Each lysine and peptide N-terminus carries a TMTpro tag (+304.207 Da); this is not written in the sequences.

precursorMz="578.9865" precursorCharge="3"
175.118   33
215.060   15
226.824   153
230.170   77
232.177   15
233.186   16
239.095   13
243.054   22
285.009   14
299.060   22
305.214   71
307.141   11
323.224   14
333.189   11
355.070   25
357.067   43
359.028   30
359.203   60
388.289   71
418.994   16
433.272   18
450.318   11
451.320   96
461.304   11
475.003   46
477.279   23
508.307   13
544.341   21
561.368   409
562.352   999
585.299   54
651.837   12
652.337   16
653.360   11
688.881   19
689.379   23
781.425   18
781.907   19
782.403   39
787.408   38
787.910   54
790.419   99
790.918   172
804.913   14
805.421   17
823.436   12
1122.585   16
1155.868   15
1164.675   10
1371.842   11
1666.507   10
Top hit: QYGELVRPEPSR - 90%
PTMs: only the fixed ones; Calculated mass: 1733.9385 Da; Share of listed intensity explained: 13%; Cleavages seen: 6 of 11; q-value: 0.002; Neutral mass: 1733.938 Da; Stretches of unproven order: Y2-G3, L5-R7, P8-E9, P10-S11
Identified fragments: y1 175.118, y3 359.203, y5 585.299, y8^2 477.279, y11^2 651.837, b1 433.272, b3 653.360, b4 782.403, b9^2 688.881, y7-NH3 823.436, y10-NH3 1122.585, tag ion 305.214, y11^2 M+1 652.337, b9^2 M+1 689.379

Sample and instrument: The protease used was trypsin. The mass spectrometer used for acquisition was Orbitrap Fusion Lumos.